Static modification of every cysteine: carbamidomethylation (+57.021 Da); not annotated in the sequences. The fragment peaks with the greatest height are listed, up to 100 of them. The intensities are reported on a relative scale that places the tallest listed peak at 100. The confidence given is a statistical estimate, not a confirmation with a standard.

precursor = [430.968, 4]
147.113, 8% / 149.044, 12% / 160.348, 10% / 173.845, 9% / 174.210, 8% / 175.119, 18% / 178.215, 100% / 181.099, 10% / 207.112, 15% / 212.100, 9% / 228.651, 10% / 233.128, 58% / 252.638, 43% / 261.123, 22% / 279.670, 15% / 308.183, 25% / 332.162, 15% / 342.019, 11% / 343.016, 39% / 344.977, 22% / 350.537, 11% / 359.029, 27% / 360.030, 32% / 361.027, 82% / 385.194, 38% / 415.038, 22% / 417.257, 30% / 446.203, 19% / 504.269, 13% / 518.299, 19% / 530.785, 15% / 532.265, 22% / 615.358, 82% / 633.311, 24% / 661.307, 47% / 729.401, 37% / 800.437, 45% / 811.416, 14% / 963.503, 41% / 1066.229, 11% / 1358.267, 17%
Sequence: GGNRFEPYANPTK[GG]R (confident)
Calculated mass: 1719.8441 Da
Explained intensity: 44%
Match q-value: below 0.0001
Protein: Heterogeneous nuclear ribonucleoprotein M (HNRNPM, P52272)
Ion assignments: 615.358 y4, 661.307 b6, 800.437 y6, 963.503 y7, 385.194 b4, 729.401 y5, 417.257 y2, 308.183 y4++, 633.311 a6, 532.265 b5, 446.203 int(PYAN), 518.299 y3, 175.119 y1, 530.785 y8++, 332.162 int(PYA), 504.269 a5

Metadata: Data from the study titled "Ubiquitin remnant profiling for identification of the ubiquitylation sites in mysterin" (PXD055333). Material from Homo sapiens was analysed. Experimental condition: strain: HEK293T; material: cells; extract: K-ε-GG ubiquitin remnant peptide enrichment. Proteolysis: trypsin. How were the spectra acquired? On Orbitrap Fusion Lumos, using HCD.